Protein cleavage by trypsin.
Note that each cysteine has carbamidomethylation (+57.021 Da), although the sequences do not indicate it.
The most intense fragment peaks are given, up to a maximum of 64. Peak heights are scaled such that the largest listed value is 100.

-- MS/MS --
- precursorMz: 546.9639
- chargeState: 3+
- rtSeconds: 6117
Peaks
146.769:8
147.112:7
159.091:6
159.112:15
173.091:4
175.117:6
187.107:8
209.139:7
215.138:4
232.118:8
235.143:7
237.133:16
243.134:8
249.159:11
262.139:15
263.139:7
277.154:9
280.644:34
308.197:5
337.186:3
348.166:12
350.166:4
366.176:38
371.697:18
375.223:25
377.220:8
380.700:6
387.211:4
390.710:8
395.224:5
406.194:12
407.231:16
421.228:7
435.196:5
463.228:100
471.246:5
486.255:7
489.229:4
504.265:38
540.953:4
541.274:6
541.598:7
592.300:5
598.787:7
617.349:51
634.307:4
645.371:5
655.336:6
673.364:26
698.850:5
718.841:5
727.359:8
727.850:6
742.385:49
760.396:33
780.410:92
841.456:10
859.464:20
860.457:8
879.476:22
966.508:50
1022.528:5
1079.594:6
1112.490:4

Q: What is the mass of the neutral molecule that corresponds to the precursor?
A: Applying (m/z − 1.00728) × 3 yields 1637.870 Da.

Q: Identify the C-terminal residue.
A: The residue is lysine (K).

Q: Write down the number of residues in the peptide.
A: A total of 14 residues.

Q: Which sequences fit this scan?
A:
1. HVEPPLSVYLELDK [high]

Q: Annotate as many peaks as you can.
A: 147.112 -> y1 | 262.139 -> y2 | 375.223 -> y3 | 504.265 -> y4 | 617.349 -> y5 | 780.410 -> y6 | 390.710 -> y6^2+ | 879.476 -> y7 | 966.508 -> y8 | 1079.594 -> y9 | 237.133 -> b2 | 366.176 -> b3 | 463.228 -> b4 | 232.118 -> b4^2+ | 280.644 -> b5^2+ | 673.364 -> b6 | 337.186 -> b6^2+ | 760.396 -> b7 | 380.700 -> b7^2+ | 859.464 -> b8 | 1022.528 -> b9 | 486.255 -> y4-H2O | 348.166 -> b3-H2O | 742.385 -> b7-H2O | 371.697 -> b7-H2O^2+ | 841.456 -> b8-H2O | 421.228 -> b8-H2O^2+ | 209.139 -> a2 | 645.371 -> a6 | 540.953 -> parent-H2O^3+ | 159.112 -> SV-CO internal | 187.107 -> SV internal | 215.138 -> LE-CO internal | 235.143 -> VY-CO internal | 243.134 -> LE internal | 249.159 -> YL-CO internal | 263.139 -> VY internal | 277.154 -> YL internal | 308.197 -> PPL internal | 395.224 -> PPLS internal | 406.194 -> YLE internal | 471.246 -> LELD internal